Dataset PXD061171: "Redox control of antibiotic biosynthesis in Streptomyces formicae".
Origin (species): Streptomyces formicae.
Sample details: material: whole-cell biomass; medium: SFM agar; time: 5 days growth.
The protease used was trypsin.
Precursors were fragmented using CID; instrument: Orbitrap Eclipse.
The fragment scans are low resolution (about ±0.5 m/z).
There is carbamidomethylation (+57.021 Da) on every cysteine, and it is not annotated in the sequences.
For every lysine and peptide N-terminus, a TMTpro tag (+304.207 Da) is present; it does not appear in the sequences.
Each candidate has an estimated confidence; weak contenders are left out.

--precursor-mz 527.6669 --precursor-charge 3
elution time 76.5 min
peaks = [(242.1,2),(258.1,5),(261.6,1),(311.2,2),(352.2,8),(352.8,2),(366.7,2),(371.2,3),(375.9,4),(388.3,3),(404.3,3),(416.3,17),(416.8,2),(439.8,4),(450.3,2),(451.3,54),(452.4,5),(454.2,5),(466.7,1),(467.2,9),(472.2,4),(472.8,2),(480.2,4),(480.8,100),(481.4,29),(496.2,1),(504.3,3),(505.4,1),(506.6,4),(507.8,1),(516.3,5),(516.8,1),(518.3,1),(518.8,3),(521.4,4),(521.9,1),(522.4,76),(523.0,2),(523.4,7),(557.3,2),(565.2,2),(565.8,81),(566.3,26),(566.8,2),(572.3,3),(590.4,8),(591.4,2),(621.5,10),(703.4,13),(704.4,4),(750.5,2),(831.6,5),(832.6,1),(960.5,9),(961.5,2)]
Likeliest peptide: VSVLQEVAK [near certain]
Formula: C59[13C]14H127N13[15N]4O20 | Calculated mass: 1579.9794 Da | Mass error: -0.4 ppm | Protein: Tellurium resistance protein (KY5_0442, A0A291Q151) | Residues: 94-102 | Measured neutral mass: 1579.979 Da
Assignments: b4 2+ (352.2), y4 2+ (375.9), b1 (404.3), b5 2+ (416.3), y5 2+ (439.8), y1 (451.3), y1 isotope (452.4), b6 2+ (480.8), y2-H2O (504.3), y2-H2O isotope (505.4), y2 (522.4), b8 2+ (565.8), b3-H2O (572.3), b3 (590.4), b3 isotope (591.4), y3 (621.5), b4 (703.4), b4 isotope (704.4), y4 (750.5), b5 (831.6), b5 isotope (832.6), b6 (960.5), b6 isotope (961.5)